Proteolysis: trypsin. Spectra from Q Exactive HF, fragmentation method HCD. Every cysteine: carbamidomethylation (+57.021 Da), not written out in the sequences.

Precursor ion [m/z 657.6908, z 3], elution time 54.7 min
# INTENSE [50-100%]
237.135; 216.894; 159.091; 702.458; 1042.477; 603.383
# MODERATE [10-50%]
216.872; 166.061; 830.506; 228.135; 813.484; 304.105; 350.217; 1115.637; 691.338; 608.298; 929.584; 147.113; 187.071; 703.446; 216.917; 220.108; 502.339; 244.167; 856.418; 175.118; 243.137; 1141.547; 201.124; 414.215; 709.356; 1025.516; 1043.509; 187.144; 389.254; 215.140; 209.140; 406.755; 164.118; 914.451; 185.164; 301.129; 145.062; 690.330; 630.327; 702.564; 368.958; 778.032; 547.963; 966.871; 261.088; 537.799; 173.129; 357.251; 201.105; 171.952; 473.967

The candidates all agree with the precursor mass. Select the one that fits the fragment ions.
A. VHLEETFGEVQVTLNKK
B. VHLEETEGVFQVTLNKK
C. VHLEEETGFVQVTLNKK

Answer: A

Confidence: 99%
Matched peaks:
147.113  y1+
389.254  y3+
502.339  y4+
603.383  y5+
702.458  y6+
830.506  y7+
929.584  y8+
1115.637  y10+
237.135  b2+
350.217  b3+
608.298  b5+
709.356  b6+
856.418  b7+
1042.477  b9+
1141.547  b10+
813.484  y7-NH3+
406.755  y7-H2O++
691.338  b6-H2O+
209.140  a2+
173.129  int(VT-CO)
187.071  int(GE)
187.144  int(TL-CO)
201.124  int(VT)
215.140  int(TL)
228.135  int(VQ)